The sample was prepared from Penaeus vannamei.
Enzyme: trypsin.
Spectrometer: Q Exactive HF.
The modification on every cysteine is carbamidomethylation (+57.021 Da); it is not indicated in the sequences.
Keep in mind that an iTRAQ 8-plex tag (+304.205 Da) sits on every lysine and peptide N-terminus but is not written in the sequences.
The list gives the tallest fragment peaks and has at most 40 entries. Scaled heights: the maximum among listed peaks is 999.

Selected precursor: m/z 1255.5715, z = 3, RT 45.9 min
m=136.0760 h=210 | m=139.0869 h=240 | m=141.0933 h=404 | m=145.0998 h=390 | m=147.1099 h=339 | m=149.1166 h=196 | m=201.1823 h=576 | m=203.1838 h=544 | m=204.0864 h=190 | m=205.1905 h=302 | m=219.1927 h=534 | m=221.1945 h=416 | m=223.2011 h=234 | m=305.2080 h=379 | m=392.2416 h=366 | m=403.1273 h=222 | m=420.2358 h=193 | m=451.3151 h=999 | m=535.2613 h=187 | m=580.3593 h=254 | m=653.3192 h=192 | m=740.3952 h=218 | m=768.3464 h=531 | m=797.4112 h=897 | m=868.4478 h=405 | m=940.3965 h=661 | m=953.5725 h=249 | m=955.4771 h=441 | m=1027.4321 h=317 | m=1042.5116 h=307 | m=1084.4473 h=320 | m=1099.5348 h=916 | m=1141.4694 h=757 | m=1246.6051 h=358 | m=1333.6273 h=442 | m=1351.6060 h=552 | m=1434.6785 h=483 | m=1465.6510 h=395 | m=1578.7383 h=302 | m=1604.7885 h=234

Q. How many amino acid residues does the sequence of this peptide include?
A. 31 amino acid residues.

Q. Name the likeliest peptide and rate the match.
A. STCN(deam)GDSGGPLNLNGM(ox)TYGITSFGSSAGCEK (firm)

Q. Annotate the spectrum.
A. 451.3151: y1, 1099.5348: y8, 797.4112: y4, 1141.4694: b9, 940.3965: b6, 1351.6060: b11, 768.3464: b4, 1434.6785: y11, 1333.6273: y10, 955.4771: y6, 868.4478: y5, 1465.6510: b12, 392.2416: b1, 1246.6051: y9, 1084.4473: b8, 1027.4321: b7, 1042.5116: y7, 1578.7383: b13, 580.3593: y2, 1604.7885: y13, 740.3952: y3, 136.0760: imm Y, 653.3192: b3

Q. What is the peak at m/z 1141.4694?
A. m/z 1141.4694 is b9: the first 9 residues (STCNGDSGG), charge 1+.

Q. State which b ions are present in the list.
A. b1, b3, b4, b6, b7, b8, b9, b11, b12 and b13.